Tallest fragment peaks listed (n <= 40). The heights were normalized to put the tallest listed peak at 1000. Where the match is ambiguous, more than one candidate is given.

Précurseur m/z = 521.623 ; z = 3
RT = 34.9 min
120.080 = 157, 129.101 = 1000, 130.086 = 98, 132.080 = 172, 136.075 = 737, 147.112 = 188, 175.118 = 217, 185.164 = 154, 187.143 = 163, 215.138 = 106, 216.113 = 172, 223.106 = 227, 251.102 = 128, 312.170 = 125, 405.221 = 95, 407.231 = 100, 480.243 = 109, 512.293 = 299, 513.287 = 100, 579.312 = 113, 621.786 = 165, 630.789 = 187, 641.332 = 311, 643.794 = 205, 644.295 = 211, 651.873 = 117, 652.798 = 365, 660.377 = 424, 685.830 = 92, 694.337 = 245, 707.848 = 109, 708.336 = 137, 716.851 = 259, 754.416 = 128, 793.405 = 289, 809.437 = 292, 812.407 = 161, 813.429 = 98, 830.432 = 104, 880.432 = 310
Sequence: GWQRPLALESLHR (confidence 90%)
PTMs: none; Elemental formula: C70H111N23O18; Explained intensity: 22%; Bond coverage: 5 of 12; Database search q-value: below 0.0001; Observed mass: 1561.847 Da; Stretches of unproven order: G1-W2, Q3-A7, S10-H12
Matched peaks:
y1 175.118
y4 512.293
y5 641.332
y6 754.416
y11++ 660.377
b7 809.437
b7++ 405.221
a2 216.113

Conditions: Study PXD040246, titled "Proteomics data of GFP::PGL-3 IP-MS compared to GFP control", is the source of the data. Species: Caenorhabditis elegans. Conditions of this sample: material: embryos; treatment: heat stress (26 °C); extract: GFP-Trap immunoprecipitation. Cleaved with trypsin. Note that the data were acquired on Orbitrap Exploris 480 with HCD fragmentation.